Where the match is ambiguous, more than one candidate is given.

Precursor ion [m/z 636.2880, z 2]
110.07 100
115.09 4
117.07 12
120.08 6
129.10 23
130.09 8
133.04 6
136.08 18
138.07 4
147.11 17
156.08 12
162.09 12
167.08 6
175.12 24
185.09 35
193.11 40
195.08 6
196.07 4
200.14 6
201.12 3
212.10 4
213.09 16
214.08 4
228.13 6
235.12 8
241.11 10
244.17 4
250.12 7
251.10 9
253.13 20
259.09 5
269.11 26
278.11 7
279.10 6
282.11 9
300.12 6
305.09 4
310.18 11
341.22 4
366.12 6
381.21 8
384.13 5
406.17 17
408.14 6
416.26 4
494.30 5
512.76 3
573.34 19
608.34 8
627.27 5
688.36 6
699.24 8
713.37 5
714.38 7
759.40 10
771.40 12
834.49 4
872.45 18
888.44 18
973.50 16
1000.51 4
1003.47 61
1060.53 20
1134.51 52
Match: HMDEADILGDR
Match confidence: moderate
Lower-ranked matches: HMDEADLLGDR [very weak]
I/L variants: identical fragment masses.
Precursor neutral mass: 1270.561 Da
Peak annotations, assuming the first: 110.07 -> imm(H); 1003.47 -> y9; 1134.51 -> y10; 269.11 -> b2; 175.12 -> y1; 573.34 -> y5; 888.44 -> y8; 241.11 -> a2; 759.40 -> y7; 699.24 -> b6; 366.12 -> b3-H2O; 688.36 -> y6; 384.13 -> b3

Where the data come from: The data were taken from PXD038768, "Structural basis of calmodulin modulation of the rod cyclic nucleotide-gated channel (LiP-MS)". Material from Bos taurus was analysed. Recorded for this sample: material: rod outer segment membranes. Enzyme: trypsin. The spectra come from Orbitrap Exploris 480, and fragmentation was by HCD.